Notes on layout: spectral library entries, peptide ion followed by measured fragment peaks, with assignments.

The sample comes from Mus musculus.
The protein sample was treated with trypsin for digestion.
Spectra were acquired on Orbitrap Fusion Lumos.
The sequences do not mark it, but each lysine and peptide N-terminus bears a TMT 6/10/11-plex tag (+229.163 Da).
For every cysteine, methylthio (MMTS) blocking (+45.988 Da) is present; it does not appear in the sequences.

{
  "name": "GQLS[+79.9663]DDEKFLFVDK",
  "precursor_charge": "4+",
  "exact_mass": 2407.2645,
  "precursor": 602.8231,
  "masses": [120.08, 219.15, 230.17, 330.27, 375.24, 376.28, 414.21, 414.78, 415.25, 432.57, 438.57, 474.32, 478.60, 478.73, 488.31, 491.30, 536.29, 538.84, 552.83, 553.29, 561.35, 590.37, 617.37, 657.36, 690.90, 706.35, 716.89, 730.89, 736.40, 737.44, 765.88, 768.40, 773.44, 779.88, 787.43, 827.41, 836.42, 846.97, 860.97, 1104.66],
  "heights": [45, 8, 37, 7, 22, 45, 13, 14, 7, 8, 66, 7, 7, 7, 12, 52, 8, 17, 46, 7, 100, 35, 25, 46, 11, 20, 11, 35, 13, 33, 6, 20, 6, 19, 27, 10, 10, 7, 11, 11],
  "assignment": ["Imm-F", "", "whole tag", "", "", "y1+", "", "", "b2+", "", "", "", "", "", "", "y2+", "", "", "", "", "", "y3+", "", "b8-H3PO4++", "", "b8++", "", "b9-H3PO4++", "", "y4+", "", "", "", "b9++", "b10-H3PO4++", "b6-H3PO4+", "b10++", "", "b11-H3PO4++", ""]
}
Confidence in the match: 99%